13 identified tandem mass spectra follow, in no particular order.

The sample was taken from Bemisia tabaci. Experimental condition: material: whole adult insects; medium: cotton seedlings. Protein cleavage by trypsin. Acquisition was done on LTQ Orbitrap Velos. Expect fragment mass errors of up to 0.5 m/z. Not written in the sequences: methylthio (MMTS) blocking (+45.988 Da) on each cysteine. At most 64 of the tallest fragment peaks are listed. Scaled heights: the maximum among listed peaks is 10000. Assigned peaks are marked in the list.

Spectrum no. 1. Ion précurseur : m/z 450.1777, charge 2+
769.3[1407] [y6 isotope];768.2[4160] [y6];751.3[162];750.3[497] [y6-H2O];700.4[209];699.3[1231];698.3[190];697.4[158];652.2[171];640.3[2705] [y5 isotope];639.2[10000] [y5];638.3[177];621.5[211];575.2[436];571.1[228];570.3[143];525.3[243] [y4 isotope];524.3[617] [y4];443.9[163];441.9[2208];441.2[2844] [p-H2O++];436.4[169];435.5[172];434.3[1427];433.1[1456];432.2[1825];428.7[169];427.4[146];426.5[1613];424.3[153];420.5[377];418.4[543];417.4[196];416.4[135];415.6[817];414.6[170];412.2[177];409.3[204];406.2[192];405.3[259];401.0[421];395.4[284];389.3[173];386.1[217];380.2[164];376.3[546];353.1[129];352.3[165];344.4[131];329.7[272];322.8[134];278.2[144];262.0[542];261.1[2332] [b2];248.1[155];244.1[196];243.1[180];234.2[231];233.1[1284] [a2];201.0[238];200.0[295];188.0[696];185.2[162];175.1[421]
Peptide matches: {"MEDEM(+15.99)TK": "99%"}
Theoretical neutral mass: 898.3412 Da | Order taken from the database: E4-K7

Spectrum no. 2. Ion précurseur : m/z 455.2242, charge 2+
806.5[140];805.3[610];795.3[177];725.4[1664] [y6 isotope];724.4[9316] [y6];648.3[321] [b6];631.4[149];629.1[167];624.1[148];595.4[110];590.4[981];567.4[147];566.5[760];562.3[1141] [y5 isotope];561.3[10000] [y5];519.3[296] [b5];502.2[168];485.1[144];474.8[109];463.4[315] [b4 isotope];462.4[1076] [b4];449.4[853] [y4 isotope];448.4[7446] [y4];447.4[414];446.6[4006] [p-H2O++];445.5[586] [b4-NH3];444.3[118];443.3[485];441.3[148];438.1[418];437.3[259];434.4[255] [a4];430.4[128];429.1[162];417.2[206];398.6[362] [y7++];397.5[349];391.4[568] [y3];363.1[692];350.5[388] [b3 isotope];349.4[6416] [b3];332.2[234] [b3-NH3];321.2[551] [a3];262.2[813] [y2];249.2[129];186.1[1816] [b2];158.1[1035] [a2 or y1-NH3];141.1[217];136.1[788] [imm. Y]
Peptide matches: {"NAYLGESR": "99%"}
Theoretical neutral mass: 908.4352 Da | Order taken from the database: S7-R8

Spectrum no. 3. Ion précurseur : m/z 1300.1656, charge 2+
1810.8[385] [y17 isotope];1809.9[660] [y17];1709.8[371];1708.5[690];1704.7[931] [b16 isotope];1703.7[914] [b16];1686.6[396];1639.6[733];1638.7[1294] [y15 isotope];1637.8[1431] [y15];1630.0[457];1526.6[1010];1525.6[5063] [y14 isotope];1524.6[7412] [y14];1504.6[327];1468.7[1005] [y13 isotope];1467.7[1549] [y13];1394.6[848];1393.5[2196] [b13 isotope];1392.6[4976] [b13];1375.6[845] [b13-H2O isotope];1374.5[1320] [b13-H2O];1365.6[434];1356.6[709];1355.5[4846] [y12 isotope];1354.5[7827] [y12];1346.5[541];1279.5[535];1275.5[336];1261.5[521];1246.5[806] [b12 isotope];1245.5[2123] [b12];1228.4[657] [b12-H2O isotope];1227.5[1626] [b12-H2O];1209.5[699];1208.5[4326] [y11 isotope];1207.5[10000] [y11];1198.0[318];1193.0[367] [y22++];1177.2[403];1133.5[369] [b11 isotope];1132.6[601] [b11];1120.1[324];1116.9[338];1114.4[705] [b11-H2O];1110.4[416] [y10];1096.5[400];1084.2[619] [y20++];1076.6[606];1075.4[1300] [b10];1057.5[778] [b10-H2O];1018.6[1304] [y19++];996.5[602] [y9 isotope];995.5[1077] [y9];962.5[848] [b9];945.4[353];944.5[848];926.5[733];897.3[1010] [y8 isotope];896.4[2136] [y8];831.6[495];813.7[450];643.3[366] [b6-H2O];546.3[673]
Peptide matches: {"TLFAMPETAIGLFPDVGGSYFLPR": "99%"}
Theoretical neutral mass: 2598.3192 Da | Order taken from the database: T1-L2, F3-A4, P6-E7, T8-A9, G17-R24

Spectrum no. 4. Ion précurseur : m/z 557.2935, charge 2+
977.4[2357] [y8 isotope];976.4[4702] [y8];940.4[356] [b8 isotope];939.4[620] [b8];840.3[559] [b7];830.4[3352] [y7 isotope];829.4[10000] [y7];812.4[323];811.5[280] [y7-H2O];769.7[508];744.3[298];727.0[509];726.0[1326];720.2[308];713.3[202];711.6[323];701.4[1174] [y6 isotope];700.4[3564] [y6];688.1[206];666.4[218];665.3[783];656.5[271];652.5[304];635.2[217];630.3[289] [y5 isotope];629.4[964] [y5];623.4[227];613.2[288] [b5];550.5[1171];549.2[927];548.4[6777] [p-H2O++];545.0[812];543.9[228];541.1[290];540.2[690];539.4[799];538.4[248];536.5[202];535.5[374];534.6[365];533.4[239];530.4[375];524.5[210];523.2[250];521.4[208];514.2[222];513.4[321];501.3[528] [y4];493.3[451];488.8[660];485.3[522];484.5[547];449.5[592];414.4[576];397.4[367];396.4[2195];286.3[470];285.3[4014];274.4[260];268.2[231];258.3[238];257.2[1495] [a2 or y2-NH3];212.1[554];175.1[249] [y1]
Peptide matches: {"HFEAQNLVR": "99%"}
Theoretical neutral mass: 1112.5727 Da | Order taken from the database: N6-L7

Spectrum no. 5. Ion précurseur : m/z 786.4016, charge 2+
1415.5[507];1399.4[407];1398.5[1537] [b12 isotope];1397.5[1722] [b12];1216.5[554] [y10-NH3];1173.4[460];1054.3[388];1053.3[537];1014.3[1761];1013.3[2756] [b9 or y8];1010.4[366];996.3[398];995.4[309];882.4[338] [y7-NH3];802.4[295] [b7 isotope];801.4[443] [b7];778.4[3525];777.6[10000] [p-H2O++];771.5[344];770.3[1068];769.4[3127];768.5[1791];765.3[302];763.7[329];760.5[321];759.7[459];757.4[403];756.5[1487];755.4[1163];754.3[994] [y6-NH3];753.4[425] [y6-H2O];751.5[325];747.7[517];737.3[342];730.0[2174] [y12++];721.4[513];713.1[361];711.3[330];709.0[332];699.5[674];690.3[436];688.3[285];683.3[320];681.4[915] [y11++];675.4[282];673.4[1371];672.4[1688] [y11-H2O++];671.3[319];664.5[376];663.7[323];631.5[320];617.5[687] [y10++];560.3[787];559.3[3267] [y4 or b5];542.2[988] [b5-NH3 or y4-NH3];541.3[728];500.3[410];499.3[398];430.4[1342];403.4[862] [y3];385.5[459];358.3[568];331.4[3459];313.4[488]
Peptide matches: {"LPQYGNQPDRVER": "99%"}
Theoretical neutral mass: 1570.7852 Da | Order taken from the database: Y4-Q7, P8-R10, V11-E12

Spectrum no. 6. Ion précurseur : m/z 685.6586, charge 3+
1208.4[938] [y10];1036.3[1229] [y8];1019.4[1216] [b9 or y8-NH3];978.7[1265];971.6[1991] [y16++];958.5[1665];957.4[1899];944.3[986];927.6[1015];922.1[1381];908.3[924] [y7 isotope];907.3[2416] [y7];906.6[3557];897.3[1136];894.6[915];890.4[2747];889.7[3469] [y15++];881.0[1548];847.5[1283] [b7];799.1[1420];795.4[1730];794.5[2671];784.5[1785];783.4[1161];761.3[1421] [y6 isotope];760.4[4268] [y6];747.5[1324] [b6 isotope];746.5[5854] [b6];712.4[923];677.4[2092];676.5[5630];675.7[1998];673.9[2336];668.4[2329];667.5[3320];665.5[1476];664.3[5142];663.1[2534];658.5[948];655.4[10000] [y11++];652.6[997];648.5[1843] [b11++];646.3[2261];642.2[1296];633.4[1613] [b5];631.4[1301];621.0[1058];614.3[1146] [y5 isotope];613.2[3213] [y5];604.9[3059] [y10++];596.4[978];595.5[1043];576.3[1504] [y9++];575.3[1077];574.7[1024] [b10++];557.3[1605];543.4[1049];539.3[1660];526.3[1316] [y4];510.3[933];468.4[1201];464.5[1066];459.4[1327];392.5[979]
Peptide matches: {"IYKDLITGDEM(+15.99)FSDTYK": "99%"}
Theoretical neutral mass: 2053.9554 Da | Order taken from the database: K3-L5, D14-K17

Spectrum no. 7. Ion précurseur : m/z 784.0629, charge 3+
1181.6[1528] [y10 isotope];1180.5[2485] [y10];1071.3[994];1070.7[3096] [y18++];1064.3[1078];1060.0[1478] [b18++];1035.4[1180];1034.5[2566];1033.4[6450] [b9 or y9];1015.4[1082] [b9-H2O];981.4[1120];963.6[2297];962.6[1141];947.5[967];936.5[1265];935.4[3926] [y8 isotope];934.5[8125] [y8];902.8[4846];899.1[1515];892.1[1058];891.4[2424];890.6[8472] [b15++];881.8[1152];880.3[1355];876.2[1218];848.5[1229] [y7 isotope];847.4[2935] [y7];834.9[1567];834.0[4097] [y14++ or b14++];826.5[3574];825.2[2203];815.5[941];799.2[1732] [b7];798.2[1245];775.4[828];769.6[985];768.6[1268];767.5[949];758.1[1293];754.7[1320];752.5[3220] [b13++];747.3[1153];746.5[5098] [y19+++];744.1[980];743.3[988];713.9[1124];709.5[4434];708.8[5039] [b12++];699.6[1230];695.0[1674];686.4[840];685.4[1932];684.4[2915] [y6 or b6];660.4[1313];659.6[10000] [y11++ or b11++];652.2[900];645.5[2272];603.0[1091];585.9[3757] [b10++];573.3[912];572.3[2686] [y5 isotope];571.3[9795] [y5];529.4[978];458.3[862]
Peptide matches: {"LPSKEEDAYHFVSYIPLEGR": "99%"}
Theoretical neutral mass: 2349.1641 Da | Order taken from the database: S3-D7, A8-H10, F11-V12, Y14-I15, P16-E18, G19-R20

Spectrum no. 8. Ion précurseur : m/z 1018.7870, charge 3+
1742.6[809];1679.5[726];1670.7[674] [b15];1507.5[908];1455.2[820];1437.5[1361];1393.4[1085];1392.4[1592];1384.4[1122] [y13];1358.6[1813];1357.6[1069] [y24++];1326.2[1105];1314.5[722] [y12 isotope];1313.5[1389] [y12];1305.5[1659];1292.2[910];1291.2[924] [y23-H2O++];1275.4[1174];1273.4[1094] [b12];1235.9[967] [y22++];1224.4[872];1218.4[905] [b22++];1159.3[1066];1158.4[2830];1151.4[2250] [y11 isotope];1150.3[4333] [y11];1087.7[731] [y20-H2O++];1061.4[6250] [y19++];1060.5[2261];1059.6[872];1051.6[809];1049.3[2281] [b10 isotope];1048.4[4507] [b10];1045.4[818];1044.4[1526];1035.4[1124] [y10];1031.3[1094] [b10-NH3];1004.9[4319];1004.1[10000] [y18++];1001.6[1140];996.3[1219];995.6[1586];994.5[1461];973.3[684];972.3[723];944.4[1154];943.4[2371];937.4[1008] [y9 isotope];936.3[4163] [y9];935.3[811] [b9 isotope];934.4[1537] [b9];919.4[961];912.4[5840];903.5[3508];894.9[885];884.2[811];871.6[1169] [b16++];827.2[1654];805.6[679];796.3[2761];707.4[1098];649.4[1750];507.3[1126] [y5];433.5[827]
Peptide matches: {"AAVVDEYDANPQYSFAYDVNDSLTGDSK": "90%"}
Theoretical neutral mass: 3053.3414 Da | Order taken from the database: A1-V4, D5-E6, Y7-A9, P11-Q12, Y13-F15, N20-S22, T24-K28

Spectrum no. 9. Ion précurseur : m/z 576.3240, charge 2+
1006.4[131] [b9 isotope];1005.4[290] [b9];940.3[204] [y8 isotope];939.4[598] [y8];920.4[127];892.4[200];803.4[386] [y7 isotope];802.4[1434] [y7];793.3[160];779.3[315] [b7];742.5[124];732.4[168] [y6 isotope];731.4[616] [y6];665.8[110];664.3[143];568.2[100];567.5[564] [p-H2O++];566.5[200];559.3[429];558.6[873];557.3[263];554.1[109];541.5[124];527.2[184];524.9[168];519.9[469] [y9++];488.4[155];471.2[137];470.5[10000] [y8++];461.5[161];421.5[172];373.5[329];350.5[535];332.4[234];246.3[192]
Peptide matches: {"LVHANEDLLK": "99%"}
Theoretical neutral mass: 1150.6346 Da | Order taken from the database: N5-D7

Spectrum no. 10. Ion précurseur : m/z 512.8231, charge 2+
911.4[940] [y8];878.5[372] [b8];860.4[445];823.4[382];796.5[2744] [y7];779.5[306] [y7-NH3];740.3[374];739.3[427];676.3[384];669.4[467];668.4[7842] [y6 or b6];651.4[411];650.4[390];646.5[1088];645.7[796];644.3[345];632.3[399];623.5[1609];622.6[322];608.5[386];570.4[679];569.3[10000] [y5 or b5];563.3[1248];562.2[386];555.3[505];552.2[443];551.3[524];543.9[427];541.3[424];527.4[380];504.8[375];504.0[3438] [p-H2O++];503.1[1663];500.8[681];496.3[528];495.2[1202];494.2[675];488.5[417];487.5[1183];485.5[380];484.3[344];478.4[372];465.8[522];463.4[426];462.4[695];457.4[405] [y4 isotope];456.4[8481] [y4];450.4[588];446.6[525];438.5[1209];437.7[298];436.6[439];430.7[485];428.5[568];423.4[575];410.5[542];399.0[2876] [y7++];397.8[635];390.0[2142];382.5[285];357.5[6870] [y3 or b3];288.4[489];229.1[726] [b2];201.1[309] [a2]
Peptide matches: {"IDQVIVPLK": "99%"}
Theoretical neutral mass: 1023.6328 Da | Order taken from the database: Q3-I5, V6-L8

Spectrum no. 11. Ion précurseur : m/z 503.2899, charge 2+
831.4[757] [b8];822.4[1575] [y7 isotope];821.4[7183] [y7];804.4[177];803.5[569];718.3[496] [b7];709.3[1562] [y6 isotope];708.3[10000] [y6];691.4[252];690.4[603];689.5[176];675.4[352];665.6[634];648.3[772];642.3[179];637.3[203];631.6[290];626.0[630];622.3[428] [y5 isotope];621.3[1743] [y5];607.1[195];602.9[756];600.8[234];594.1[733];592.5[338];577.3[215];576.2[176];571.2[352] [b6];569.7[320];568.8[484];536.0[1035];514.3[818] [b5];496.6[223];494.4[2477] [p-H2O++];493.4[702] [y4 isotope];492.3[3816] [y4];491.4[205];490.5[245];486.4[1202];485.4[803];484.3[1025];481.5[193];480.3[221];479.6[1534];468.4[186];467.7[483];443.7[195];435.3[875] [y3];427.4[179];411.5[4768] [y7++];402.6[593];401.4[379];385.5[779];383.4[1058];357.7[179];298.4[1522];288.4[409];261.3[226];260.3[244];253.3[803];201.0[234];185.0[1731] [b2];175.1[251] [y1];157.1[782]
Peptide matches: {"ALISEGFLR": "99%"}
Theoretical neutral mass: 1004.5655 Da | Order taken from the database: A1-L2

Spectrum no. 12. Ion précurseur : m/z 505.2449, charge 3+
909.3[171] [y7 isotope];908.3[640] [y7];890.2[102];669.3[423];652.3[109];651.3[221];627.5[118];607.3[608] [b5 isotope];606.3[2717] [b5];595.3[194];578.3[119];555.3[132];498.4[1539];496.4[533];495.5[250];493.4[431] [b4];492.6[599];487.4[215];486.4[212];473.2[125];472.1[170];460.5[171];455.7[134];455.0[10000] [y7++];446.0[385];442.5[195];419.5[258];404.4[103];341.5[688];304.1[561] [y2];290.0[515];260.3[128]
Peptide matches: {"HFHAIPSEYQER": "90%"}
Theoretical neutral mass: 1512.7110 Da | Order taken from the database: H1-A4, P6-Q10, E11-R12

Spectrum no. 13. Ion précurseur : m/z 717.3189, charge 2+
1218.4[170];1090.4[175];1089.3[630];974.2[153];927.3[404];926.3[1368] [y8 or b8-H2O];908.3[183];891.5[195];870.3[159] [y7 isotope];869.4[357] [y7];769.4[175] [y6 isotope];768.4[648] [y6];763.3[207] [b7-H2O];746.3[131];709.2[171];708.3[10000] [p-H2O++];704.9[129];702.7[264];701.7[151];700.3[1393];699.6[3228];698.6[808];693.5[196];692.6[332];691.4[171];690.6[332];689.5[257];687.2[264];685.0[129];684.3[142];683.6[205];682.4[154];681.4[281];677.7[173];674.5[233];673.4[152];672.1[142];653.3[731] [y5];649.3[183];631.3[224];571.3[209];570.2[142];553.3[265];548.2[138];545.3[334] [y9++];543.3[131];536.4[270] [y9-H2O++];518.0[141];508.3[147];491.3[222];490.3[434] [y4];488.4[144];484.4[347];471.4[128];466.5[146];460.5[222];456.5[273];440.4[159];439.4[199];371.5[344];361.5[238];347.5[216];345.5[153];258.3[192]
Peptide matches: {"QSEYGTDYESVR": "90%"}
Theoretical neutral mass: 1432.6107 Da | Order taken from the database: Q1-E3, Y4-G5, E9-R12